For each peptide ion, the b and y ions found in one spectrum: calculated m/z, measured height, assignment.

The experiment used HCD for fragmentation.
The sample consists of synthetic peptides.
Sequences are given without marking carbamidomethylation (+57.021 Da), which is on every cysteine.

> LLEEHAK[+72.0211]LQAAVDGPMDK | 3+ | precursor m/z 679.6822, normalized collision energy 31
147.11:24 [y1],
197.09:1 [y3^2+],
227.18:26 [b2],
262.14:31 [y2],
356.22:2 [b3],
381.18:2 [y7^2+],
447.24:30 [b7^2+],
490.23:35 [y4],
503.78:5 [b8^2+],
547.25:97 [y5],
567.81:21 [b9^2+],
603.33:18 [b10^2+],
662.28:100 [y6],
693.36:14 [b6],
708.36:1 [y13^2+],
761.35:55 [y7],
774.41:3 [b14^2+],
776.89:4 [y14^2+],
832.39:42 [y8],
841.41:1 [y15^2+],
893.47:58 [b7],
905.94:2 [y16^2+],
1006.56:38 [b8],
1031.48:12 [y10],
1134.62:8 [b9],
1144.57:5 [y11],
1205.65:5 [b10],
1276.69:15 [b11],
1344.68:4 [y12],
1415.72:2 [y13],
1552.78:1 [y14]

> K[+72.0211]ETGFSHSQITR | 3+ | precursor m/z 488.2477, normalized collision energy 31
175.12:76 [y1],
276.17:8 [y2],
302.67:1 [y5^2+],
330.17:27 [b2],
371.20:20 [y6^2+],
389.25:15 [y3],
414.72:21 [y7^2+],
473.72:3 [b8^2+],
516.76:30 [y9^2+],
517.31:50 [y4],
537.75:2 [b9^2+],
567.29:100 [y10^2+],
604.34:53 [y5],
631.81:26 [y11^2+],
635.30:4 [b5],
741.40:24 [y6],
828.43:15 [y7],
859.39:1 [b7],
975.50:3 [y8],
1032.52:3 [y9]

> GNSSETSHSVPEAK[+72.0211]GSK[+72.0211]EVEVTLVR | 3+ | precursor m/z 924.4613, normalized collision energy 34
175.12:85 [y1],
274.19:14 [y2],
488.32:19 [y4],
587.39:21 [y5],
716.43:51 [y6],
815.50:55 [y7],
887.35:18 [b9],
944.54:87 [y8],
986.42:53 [b10],
1144.66:27 [y9],
1231.69:33 [y10],
1283.55:14 [b13],
1288.71:100 [y11],
1785.96:17 [y15]

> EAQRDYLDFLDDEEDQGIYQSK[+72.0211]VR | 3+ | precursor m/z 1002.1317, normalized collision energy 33
175.12:26 [y1],
274.19:11 [y2],
474.30:12 [y3],
496.23:4 [b8^2+],
561.34:36 [y4],
600.27:6 [b5],
689.39:29 [y5],
763.34:9 [b6],
852.46:100 [y6],
876.42:16 [b7],
965.54:14 [y7],
991.45:52 [b8],
1022.56:56 [y8],
1138.52:23 [b9],
1150.62:15 [y9],
1251.60:15 [b10],
1265.65:20 [y10],
1366.63:14 [b11],
1394.69:13 [y11],
1481.65:8 [b12],
1610.70:7 [b13],
1753.79:5 [y14],
1854.77:6 [b15]

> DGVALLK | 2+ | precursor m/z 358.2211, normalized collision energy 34
147.11:88 [y1],
173.06:20 [b2],
260.20:100 [y2],
272.12:16 [b3],
343.16:5 [b4],
373.28:27 [y3],
444.32:73 [y4],
543.39:9 [y5],
600.41:7 [y6]

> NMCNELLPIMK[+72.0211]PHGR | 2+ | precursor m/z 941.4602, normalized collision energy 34
175.12:43 [y1],
232.14:7 [y2],
246.09:7 [b2],
466.25:21 [y4],
666.37:7 [y5],
797.41:5 [y6],
1007.55:100 [y8],
1120.63:34 [y9],
1233.71:11 [y10]